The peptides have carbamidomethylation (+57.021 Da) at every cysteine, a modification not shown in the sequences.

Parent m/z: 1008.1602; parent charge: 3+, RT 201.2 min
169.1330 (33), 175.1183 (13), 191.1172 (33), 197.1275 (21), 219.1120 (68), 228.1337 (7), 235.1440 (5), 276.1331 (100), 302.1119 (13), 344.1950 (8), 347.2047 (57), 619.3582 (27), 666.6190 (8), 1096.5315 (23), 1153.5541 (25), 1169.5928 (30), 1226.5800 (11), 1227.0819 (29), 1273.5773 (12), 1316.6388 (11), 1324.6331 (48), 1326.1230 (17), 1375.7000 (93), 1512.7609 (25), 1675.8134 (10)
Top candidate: FAGVPVFNGLTDEYHPTQMLADVLTMR
Certainty: fairly confident, 90%
Modified residues: none; Chemical formula: C136H208N34O40S2; Calculated monoisotopic mass: 3021.4728 Da; Precursor error: -4.7 ppm; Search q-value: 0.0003; Species: Pseudomonas aeruginosa; Order not fixed by the main ion series: F1-A2, P5-V6, F7-E13, P16-D22, V23-M26
Explained peaks:
m/z 169.13: internal-VP-CO
m/z 175.12: y1
m/z 191.12: a2
m/z 197.13: internal-VP
m/z 219.11: b2
m/z 228.13: internal-AGV
m/z 276.13: b3
m/z 344.20: internal-PVF
m/z 619.36: y5
m/z 1226.58: y21 2+
m/z 1227.08: y21 2+ iso1
m/z 1324.63: y23 2+
m/z 1375.70: y12
m/z 1512.76: y13
m/z 1675.81: y14

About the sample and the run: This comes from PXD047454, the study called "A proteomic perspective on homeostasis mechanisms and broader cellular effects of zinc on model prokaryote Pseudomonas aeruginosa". Sample organism: Pseudomonas aeruginosa PAO1. The sample: material: cells; medium: M9 minimal medium; time: 16 h (mid-log phase). Enzymatic digestion was performed using trypsin. The data come from Q Exactive.